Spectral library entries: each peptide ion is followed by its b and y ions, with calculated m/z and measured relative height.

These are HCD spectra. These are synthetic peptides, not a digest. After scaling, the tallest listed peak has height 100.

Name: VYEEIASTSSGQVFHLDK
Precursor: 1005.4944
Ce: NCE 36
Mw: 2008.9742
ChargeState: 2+
mz_values: [147.113, 262.140, 263.139, 375.224, 392.182, 512.283, 521.224, 634.308, 659.351, 758.420, 943.500, 1030.532, 1117.564, 1218.611, 1305.643, 1376.680, 1489.765]
intensity_values: [8, 23, 100, 22, 62, 67, 41, 6, 57, 18, 17, 16, 29, 18, 43, 57, 12]
label: ["y1", "y2", "b2", "y3", "b3", "y4", "b4", "b5", "y5", "y6", "y8", "y9", "y10", "y11", "y12", "y13", "y14"]

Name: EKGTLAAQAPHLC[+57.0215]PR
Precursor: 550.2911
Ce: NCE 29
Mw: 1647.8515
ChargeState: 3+
mz_values: [175.119, 258.145, 272.172, 315.166, 341.676, 390.203, 425.721, 432.202, 489.751, 525.269, 545.286, 552.793, 560.788, 617.330, 667.854, 671.372, 682.345, 696.364, 779.398, 799.431, 850.435, 978.494, 1049.531, 1120.568]
intensity_values: [3, 5, 11, 9, 16, 31, 11, 20, 3, 33, 21, 2, 58, 35, 12, 5, 15, 62, 100, 3, 34, 13, 13, 11]
label: ["y1", "b2", "y2", "b3", "y5 2+", "y6 2+", "y7 2+", "y3", "y8 2+", "y9 2+", "y4", "b11 2+", "y10 2+", "y11 2+", "y12 2+", "b7", "y5", "y13 2+", "y6", "b8", "y7", "y8", "y9", "y10"]

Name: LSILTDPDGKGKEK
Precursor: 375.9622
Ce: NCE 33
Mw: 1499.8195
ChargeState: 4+
mz_values: [147.113, 197.127, 201.123, 231.140, 276.155, 286.828, 295.187, 314.207, 323.698, 381.211, 404.250, 427.292, 429.738, 461.272, 487.251, 528.339, 537.775, 589.367, 594.317, 646.388, 761.415, 858.468, 973.495, 1074.543]
intensity_values: [23, 12, 37, 1, 10, 44, 2, 23, 23, 33, 4, 6, 100, 31, 7, 1, 4, 4, 3, 25, 21, 11, 2, 1]
label: ["y1", "y5 3+", "b2", "y4 2+", "y2", "y8 3+", "y5 2+", "b3", "y6 2+", "y7 2+", "y3", "b4", "y8 2+", "y4", "y9 2+", "b5", "y10 2+", "y5", "y11 2+", "y6", "y7", "y8", "y9", "y10"]

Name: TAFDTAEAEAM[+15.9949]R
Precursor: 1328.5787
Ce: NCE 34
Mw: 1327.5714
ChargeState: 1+
mz_values: [173.092, 175.119, 320.160, 393.191, 435.187, 536.235, 593.271, 607.272, 736.315, 807.352, 894.399, 936.395, 1007.432]
intensity_values: [13, 100, 6, 13, 26, 17, 16, 28, 28, 26, 25, 20, 13]
label: ["b2", "y1", "b3", "y3", "b4", "b5", "y5", "b6", "b7", "b8", "y8", "b9", "b10"]

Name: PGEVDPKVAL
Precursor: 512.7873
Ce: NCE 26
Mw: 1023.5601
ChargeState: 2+
mz_values: [132.102, 155.081, 203.139, 284.124, 302.207, 362.187, 383.193, 411.721, 430.302, 447.240, 498.219, 527.355, 595.272, 642.382, 723.367, 741.451, 822.436, 870.493, 893.473, 927.515]
intensity_values: [11, 15, 17, 26, 4, 10, 21, 25, 2, 32, 100, 90, 2, 15, 16, 13, 14, 10, 8, 33]
label: ["y1", "b2", "y2", "b3", "y3", "b7 2+", "b4", "b8 2+", "y4", "b9 2+", "b5", "y5", "b6", "y6", "b7", "y7", "b8", "y8", "b9", "y9"]

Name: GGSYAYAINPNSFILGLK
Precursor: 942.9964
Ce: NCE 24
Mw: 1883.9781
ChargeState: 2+
mz_values: [147.113, 202.082, 260.197, 317.218, 365.146, 430.302, 436.183, 543.386, 551.816, 599.246, 670.283, 690.455, 725.409, 777.487, 783.367, 842.459, 891.530, 897.410, 988.583, 1102.625, 1215.710, 1286.747, 1449.810, 1520.847]
intensity_values: [7, 1, 2, 15, 4, 11, 19, 5, 1, 15, 32, 3, 4, 3, 26, 3, 3, 13, 94, 100, 51, 53, 32, 9]
label: ["y1", "b3", "y2", "y3", "b4", "y4", "b5", "y5", "y10 2+", "b6", "b7", "y6", "y13 2+", "y7", "b8", "y15 2+", "y8", "b9", "y9", "y10", "y11", "y12", "y13", "y14"]

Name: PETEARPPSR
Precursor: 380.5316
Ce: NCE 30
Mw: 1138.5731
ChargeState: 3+
mz_values: [175.119, 227.103, 228.632, 306.682, 328.150, 342.201, 359.204, 406.722, 439.722, 456.257, 457.246, 521.767]
intensity_values: [12, 9, 4, 2, 2, 35, 3, 6, 2, 31, 74, 100]
label: ["y1", "b2", "y4 2+", "y5 2+", "b3", "y6 2+", "y3", "y7 2+", "b8 2+", "y4", "y8 2+", "y9 2+"]

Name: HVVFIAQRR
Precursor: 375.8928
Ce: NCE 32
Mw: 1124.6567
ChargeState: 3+
mz_values: [166.114, 175.119, 237.135, 322.204, 336.203, 395.738, 445.272, 459.279, 483.271, 494.806, 530.316, 643.400, 790.468]
intensity_values: [3, 100, 17, 3, 7, 18, 69, 4, 7, 53, 6, 5, 7]
label: ["y2 2+", "y1", "b2", "y5 2+", "b3", "y6 2+", "y7 2+", "y3", "b4", "y8 2+", "y4", "y5", "y6"]

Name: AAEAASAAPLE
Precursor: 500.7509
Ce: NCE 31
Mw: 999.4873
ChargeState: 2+
mz_values: [143.081, 148.060, 261.145, 272.124, 343.161, 358.197, 414.198, 429.234, 500.271, 501.230, 572.267, 587.304, 643.305, 658.341, 740.357, 853.441]
intensity_values: [19, 51, 17, 23, 17, 100, 10, 13, 10, 11, 18, 1, 26, 1, 3, 1]
label: ["b2", "y1", "y2", "b3", "b4", "y3", "b5", "y4", "y5", "b6", "b7", "y6", "b8", "y7", "b9", "b10"]

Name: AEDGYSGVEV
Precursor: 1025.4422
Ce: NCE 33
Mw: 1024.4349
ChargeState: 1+
mz_values: [201.087, 247.129, 316.114, 373.135, 623.231, 680.252, 779.321]
intensity_values: [100, 69, 64, 76, 38, 56, 35]
label: ["b2", "y2", "b3", "b4", "b6", "b7", "b8"]

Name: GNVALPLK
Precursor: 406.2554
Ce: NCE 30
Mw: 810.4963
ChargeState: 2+
mz_values: [147.113, 172.072, 260.197, 271.140, 320.723, 342.177, 357.250, 470.334, 541.371, 640.439]
intensity_values: [23, 76, 9, 14, 4, 3, 100, 71, 86, 34]
label: ["y1", "b2", "y2", "b3", "y6 2+", "b4", "y3", "y4", "y5", "y6"]